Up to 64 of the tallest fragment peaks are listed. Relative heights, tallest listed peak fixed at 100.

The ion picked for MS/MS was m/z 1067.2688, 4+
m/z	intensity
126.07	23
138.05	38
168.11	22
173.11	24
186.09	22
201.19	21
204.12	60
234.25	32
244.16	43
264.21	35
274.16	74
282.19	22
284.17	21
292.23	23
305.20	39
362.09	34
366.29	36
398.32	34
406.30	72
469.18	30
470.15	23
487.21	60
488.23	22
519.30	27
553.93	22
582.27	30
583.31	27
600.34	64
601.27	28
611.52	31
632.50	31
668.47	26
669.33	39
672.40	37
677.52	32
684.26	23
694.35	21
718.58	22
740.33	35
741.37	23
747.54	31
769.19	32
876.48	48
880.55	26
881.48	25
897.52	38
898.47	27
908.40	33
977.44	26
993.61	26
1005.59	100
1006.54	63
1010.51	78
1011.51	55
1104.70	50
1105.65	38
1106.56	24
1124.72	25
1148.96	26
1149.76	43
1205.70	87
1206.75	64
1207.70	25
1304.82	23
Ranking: no peptide assigned
Measured neutral mass: 4265.046 Da

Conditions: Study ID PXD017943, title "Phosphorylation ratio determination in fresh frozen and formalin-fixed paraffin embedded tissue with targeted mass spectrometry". The biological source of the sample is Homo sapiens. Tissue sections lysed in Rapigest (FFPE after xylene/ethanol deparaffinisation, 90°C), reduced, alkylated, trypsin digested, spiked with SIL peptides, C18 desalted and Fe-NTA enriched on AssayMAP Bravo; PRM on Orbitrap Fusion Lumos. The sample: material: fresh frozen brain tissue; clinical group: normal brain. Acquisition was done on Orbitrap Fusion Lumos. Fragments were measured at unit resolution, so match them within 0.5 m/z.